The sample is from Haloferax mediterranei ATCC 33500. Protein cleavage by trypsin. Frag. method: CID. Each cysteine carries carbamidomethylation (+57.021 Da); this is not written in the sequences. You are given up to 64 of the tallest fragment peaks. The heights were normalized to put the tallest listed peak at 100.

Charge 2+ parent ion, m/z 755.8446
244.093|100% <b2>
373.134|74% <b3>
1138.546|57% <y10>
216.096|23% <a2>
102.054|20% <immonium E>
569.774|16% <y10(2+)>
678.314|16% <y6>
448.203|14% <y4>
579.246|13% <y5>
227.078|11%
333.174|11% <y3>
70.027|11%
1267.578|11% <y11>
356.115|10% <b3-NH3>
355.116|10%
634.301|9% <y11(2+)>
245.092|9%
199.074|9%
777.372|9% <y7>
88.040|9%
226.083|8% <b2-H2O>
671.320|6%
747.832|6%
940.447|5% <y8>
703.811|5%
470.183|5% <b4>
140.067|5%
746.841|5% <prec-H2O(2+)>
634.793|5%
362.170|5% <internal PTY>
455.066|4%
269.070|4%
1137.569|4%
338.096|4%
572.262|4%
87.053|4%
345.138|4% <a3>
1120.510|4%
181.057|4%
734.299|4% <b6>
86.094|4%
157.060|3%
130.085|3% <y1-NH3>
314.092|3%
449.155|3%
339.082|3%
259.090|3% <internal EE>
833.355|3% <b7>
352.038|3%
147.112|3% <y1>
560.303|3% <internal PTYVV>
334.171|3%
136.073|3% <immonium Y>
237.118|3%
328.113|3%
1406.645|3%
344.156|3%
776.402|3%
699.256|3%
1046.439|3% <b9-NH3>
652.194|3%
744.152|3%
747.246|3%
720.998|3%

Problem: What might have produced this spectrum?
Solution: NEEPTYVVMN(+0.98)GEK [99%]

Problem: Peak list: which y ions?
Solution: y1, y3, y4, y5, y6, y7, y8, y10 and y11.

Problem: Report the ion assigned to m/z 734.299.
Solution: The annotation at m/z 734.299 is b6, which stands for the first 6 residues (NEEPTY), charge 1+.